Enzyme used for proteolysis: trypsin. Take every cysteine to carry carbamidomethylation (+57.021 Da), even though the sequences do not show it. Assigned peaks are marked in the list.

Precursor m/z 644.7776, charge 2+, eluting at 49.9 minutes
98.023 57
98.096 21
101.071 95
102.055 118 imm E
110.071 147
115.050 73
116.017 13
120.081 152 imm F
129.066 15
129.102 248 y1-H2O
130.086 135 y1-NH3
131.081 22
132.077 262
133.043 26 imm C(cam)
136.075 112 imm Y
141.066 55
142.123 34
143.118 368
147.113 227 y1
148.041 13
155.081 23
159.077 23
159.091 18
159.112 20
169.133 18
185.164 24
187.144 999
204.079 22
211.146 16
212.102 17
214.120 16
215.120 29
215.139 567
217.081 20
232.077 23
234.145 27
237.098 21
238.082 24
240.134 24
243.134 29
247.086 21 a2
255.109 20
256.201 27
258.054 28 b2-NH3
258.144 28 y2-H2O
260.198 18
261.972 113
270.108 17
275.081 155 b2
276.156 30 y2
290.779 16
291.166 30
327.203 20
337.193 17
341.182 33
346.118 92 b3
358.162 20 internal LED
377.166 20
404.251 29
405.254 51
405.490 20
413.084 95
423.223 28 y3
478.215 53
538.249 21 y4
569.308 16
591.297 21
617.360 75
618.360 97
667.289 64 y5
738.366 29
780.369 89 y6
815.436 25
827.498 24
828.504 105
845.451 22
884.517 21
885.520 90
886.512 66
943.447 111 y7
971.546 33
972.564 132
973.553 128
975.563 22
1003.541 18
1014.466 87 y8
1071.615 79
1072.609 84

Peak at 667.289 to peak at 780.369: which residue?
A residue mass of 113.084, that of leucine or isoleucine (L/I), matches the observed gap of 113.080.

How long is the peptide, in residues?
10 residues.

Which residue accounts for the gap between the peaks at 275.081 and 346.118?
A gap of 71.037 fits alanine (A), residue mass 71.037.

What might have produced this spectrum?
NCAYLEDFEK (prob. 99%)